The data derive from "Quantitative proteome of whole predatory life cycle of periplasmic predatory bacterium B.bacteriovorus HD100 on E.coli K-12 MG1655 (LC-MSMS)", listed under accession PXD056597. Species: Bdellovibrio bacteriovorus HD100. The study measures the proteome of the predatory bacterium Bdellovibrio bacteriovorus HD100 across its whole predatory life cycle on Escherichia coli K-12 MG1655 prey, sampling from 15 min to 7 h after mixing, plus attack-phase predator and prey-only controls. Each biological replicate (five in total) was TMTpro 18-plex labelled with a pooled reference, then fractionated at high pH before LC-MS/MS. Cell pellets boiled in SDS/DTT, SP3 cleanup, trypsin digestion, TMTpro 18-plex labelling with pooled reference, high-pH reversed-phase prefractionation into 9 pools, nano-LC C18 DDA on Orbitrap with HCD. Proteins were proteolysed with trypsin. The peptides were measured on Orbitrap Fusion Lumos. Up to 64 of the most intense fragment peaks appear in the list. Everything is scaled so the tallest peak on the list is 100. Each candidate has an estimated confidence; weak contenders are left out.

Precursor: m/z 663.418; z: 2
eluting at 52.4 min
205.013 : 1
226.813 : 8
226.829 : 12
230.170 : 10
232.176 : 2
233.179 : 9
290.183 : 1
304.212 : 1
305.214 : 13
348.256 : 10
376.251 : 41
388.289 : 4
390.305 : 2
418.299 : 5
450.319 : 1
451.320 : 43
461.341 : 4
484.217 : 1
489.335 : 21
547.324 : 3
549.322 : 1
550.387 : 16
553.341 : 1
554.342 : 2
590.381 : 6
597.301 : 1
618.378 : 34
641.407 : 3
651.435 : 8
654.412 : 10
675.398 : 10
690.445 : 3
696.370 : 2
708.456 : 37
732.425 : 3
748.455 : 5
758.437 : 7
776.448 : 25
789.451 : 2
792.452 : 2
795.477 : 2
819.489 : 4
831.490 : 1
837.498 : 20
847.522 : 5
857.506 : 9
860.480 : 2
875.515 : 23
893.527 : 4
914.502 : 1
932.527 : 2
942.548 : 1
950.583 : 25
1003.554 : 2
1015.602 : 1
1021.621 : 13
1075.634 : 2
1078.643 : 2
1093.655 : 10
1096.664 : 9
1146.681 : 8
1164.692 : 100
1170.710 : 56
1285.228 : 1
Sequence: (tmtpro)-ALEGTVK(tmtpro) (confidence 99%)
Formula: C47[13C]14H106N10[15N]4O17
Calculated mass: 1324.8211 Da
Cleavages seen: 6 of 6
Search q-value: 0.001
Source protein: Uncharacterized protein (Bd3702, Q6MH56)
Residues: 267-273
Observed mass: 1324.821 Da
Peak annotations:
451.320: y1
550.387: y2
651.435: y3
708.456: y4
837.498: y5
950.583: y6
376.251: b1
489.335: b2
618.378: b3
675.398: b4
776.448: b5
875.515: b6
690.445: y4-H2O
819.489: y5-H2O
758.437: b5-H2O
857.506: b6-H2O
348.256: a1
461.341: a2
590.381: a3
748.455: a5
847.522: a6
654.412: parent-H2O++
305.214: whole tag